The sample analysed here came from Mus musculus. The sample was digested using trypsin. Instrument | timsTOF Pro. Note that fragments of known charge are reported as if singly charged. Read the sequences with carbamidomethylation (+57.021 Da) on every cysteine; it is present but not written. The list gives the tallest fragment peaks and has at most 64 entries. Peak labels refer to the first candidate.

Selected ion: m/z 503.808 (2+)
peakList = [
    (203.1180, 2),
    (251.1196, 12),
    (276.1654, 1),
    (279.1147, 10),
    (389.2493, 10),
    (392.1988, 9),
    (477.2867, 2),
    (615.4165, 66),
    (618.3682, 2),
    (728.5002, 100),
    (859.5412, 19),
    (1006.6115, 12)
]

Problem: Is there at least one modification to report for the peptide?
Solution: No.

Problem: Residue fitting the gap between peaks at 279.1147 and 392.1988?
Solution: Observed 113.0841, residue mass 113.0841, matched to leucine or isoleucine (L/I).

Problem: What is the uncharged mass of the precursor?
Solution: From (m/z − 1.00728) × 2 we get 1005.601 Da.

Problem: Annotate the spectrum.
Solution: 251.12 = a2; 276.17 = y2; 279.11 = b2; 389.25 = y3; 392.20 = b3; 615.42 = y5; 618.37 = b5; 728.50 = y6; 859.54 = y7; 1006.61 = prec

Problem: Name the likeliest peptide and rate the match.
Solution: FMILLLTR - 99%

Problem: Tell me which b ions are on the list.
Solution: b2, b3 and b5.